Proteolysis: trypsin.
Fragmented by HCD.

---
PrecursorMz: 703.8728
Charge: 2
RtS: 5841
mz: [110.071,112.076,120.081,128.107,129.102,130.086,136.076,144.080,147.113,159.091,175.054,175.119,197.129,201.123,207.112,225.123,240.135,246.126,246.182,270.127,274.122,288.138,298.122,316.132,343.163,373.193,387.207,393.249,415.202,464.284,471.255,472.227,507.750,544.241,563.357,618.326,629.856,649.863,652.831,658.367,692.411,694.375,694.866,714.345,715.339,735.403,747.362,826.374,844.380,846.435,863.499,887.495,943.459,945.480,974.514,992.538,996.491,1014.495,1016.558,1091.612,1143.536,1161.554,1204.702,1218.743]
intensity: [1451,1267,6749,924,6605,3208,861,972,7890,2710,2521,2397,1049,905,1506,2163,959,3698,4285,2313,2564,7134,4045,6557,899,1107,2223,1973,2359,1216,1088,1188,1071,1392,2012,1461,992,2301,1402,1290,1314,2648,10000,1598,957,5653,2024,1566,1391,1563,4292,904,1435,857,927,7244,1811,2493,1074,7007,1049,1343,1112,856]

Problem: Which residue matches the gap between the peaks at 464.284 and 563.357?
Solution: Gap: 99.073 | Match: valine (V) | Residue mass: 99.068

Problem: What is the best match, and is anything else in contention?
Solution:
#1 [Acetyl]-C[Carbamidomethyl]LVEKGDVAFVK [0.99]

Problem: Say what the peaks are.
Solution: y1 at 147.113, y2 at 246.182, y3 at 393.249, y4 at 464.284, y5 at 563.357, y7 at 735.403, y8 at 863.499, y9 at 992.538, y10 at 1091.612, y11 at 1204.702, b2 at 316.132, b3 at 415.202, b4 at 544.241, b7 at 844.380, b8 at 943.459, b8^2+ at 472.227, b9 at 1014.495, b9^2+ at 507.750, b10 at 1161.554, y1-18 at 129.102, y1-17 at 130.086, y9-18 at 974.514, b2-18 at 298.122, b7-18 at 826.374, b9-18 at 996.491, b10-18 at 1143.536, a1 at 175.054, a2 at 288.138, a3 at 387.207, parent-18^2+ at 694.866, internal GDVA at 343.163, immonium F at 120.081

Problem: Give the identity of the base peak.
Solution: Assignment for m/z 694.866: parent-18^2+, i.e. the whole peptide after loss of water.